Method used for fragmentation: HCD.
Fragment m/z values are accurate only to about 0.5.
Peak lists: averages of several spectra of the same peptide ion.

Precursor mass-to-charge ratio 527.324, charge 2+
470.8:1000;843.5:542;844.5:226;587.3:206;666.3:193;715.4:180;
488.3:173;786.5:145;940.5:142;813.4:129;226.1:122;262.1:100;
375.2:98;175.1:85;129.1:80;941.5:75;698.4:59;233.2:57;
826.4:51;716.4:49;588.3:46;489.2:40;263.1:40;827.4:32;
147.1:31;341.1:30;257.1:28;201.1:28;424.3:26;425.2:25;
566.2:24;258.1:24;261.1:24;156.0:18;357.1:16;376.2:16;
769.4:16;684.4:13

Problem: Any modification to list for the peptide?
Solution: No, nothing to report.

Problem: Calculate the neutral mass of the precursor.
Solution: A neutral mass of 1052.633 Da follows from (m/z − 1.00728) × 2.

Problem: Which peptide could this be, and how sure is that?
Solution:
1. LPGAQVLLSR	99%

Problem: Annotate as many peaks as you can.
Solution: 175.1 y1, 262.1 y2, 375.2 y3, 376.2 y3 isotope, 470.8 y9(2+), 488.3 y4, 489.2 y4 isotope, 566.2 b6, 587.3 y5, 588.3 y5 isotope, 698.4 y6-NH3, 715.4 y6, 716.4 y6 isotope, 769.4 y7-NH3, 786.5 y7, 826.4 y8-NH3, 827.4 y8-NH3 isotope, 843.5 y8, 844.5 y8 isotope, 940.5 y9, 941.5 y9 isotope